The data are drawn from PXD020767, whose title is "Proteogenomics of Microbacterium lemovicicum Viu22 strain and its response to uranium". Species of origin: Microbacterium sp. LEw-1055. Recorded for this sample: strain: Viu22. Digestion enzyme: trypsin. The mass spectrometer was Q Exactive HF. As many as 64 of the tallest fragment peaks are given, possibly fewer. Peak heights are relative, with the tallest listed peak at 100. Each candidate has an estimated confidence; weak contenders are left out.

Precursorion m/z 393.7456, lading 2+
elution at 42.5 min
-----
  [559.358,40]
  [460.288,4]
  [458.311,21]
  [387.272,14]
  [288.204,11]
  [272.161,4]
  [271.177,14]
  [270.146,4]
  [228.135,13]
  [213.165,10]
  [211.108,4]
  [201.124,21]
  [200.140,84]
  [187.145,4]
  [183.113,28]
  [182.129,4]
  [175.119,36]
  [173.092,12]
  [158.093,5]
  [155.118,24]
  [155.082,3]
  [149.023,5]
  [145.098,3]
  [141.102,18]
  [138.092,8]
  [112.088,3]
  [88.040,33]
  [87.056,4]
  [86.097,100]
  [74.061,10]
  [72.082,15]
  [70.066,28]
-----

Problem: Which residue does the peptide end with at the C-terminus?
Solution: Residue: arginine (R).

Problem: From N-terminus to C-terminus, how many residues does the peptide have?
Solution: Residues: 7.

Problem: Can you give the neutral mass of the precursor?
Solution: 785.477 Da, calculated as (m/z − 1.00728) × 2.

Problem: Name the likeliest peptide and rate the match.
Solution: NLTAVLR 0.99

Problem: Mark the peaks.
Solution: L/I immonium at 86.097; a2 at 200.140; y5 at 559.358; y1 at 175.119; y4 at 458.311; V immonium at 72.082; y3 at 387.272; y2-NH3 at 271.177; b2 at 228.135; int(TA) at 173.092; y2 at 288.204; T immonium at 74.061; y1-NH3 at 158.093; int(TAV) at 272.161; a1 at 87.056; b2-NH3 at 211.108; R-NH3 immonium at 112.088; int(TA-H2O) at 155.082; int(TA-CO) at 145.098

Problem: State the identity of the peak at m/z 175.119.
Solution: m/z 175.119 corresponds to y1, i.e. the last residue (R), charge 1+.